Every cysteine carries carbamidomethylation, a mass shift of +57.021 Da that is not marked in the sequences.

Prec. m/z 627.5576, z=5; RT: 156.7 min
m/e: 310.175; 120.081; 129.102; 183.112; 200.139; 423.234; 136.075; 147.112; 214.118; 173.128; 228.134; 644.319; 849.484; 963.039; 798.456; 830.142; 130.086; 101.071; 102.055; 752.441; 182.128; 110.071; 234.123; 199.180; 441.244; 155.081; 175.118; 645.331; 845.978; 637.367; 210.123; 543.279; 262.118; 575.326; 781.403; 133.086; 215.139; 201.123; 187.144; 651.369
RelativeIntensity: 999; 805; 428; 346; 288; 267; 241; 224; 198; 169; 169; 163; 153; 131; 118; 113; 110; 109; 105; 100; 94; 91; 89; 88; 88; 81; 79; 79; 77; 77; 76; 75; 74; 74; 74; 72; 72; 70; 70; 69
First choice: QVVNFGPGPAKLPHSVLLEIQKELLDYK with an M+1 precursor - 0.90
Calculated mass: 3131.7383 Da
Matched intensity: 74%
Source protein: Phosphoserine aminotransferase (PSAT1, Q9Y617)
Position in protein: 6-33
Measured neutral mass: 3132.752 Da (M+1 peak)
Order not shown by the fragments: Q1-V2, V3-N4, F5-G6, P7-L12, P13-H14, S15-E19, I20-E23, L24-D26
Peak labels: 101.071 (a1), 102.055 (immonium E), 110.071 (immonium H), 120.081 (immonium F), 129.102 (y1-H2O), 130.086 (y1-NH3), 136.075 (immonium Y), 147.112 (y1), 155.081 (internal GP), 200.139 (a2), 210.123 (b2-H2O), 214.118 (internal VN), 228.134 (b2), 234.123 (internal NF-CO), 262.118 (internal NF), 310.175 (y2), 423.234 (b4-H2O), 441.244 (b4), 575.326 (y9++), 645.331 (b6), 651.369 (y5), 781.403 (b8-H2O), 830.142 (y22+++), 845.978 (y14++), 963.039 (y16++)

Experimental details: The sample is from Homo sapiens. The proteins were cleaved with trypsin. Fragmented using HCD.